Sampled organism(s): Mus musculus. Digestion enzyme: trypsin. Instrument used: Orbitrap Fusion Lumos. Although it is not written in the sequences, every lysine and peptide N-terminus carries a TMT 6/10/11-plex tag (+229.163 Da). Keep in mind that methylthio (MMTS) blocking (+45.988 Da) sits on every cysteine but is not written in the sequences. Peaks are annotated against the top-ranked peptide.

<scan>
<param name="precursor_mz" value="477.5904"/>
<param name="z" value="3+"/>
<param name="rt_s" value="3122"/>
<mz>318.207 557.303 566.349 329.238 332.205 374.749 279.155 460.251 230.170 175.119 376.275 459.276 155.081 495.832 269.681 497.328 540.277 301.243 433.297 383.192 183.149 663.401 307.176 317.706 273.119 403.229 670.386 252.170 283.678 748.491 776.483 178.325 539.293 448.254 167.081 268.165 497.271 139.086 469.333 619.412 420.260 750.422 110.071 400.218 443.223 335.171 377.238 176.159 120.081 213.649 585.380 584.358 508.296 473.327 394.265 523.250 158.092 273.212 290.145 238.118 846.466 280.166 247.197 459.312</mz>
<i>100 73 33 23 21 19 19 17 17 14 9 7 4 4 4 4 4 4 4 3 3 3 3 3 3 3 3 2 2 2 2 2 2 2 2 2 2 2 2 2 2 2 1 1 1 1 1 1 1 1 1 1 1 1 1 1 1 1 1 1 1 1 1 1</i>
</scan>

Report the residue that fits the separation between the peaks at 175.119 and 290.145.
Subtraction gives 115.026, which matches the residue mass of aspartate (D) (115.027).

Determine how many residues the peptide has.
Length: 11 residues.

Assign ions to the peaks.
{"internal-PG": 155.08, "y1-NH3": 158.09, "y1": 175.12, "intact tag": 230.17, "internal-LPG": 268.17, "y2-NH3": 273.12, "y5++": 279.16, "y2": 290.15, "a1": 301.24, "b1": 329.24, "internal-PGLD": 383.19, "y3": 403.23, "y4-NH3": 443.22, "y4": 460.25, "a3": 469.33, "b3": 497.33, "y5-H2O": 539.29, "y5-NH3": 540.28, "y5": 557.30, "b4-H3PO4": 566.35, "b5-H3PO4": 663.40, "y6": 670.39, "b6-H3PO4": 776.48}

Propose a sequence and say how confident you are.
{"VPAS(ph)PLPGLDR": "high"}

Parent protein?
Serine/threonine-protein kinase MARK2 (Mark2, Q05512), residues 450 to 460.

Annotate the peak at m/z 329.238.
The identity of the m/z 329.238 peak is b1: the first residue (V), charge 1+.